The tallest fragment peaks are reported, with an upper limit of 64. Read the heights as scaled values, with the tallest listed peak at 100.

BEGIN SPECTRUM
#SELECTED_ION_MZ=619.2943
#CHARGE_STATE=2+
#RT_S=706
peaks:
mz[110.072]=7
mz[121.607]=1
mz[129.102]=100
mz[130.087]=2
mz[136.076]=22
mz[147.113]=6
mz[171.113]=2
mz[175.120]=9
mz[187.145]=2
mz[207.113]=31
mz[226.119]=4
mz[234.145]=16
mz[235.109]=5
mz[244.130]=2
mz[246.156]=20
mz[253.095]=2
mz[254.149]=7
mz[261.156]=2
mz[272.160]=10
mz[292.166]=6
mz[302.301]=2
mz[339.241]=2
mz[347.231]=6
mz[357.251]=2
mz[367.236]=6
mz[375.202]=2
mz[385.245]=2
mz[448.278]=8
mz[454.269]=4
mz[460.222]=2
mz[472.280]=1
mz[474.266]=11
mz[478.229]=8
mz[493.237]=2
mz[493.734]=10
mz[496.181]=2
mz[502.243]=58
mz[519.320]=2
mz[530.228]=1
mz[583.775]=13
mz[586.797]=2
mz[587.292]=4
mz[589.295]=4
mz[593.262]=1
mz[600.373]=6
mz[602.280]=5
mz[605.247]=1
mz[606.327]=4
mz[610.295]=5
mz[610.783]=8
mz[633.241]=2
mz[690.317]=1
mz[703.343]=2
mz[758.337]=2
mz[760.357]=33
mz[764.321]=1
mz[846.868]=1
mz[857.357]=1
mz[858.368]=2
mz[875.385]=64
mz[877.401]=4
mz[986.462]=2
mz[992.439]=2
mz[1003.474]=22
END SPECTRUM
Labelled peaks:
mz,ion
175.120,y1
246.156,y2
375.202,y3
474.266,y4
589.295,y5
703.343,y6
760.357,y7
875.385,y8
1003.474,y9
502.243,y9 2+
583.775,y10 2+
235.109,b2
478.229,b4
764.321,b7
992.439,b9
858.368,y8-NH3
986.462,y9-NH3
493.237,y9-H2O 2+
493.734,y9-NH3 2+
460.222,b4-H2O
207.113,a2
610.295,p-H2O 2+
610.783,p-NH3 2+
244.130,int KD
292.166,int YK
136.076,immonium Y
Best hit: AYKDGNDVEAR - 99%
Modified residues: none | Calculated monoisotopic mass: 1236.5735 Da | Precursor error: +0.5 ppm | Neutral mass: 1236.574 Da

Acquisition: The protease used was trypsin.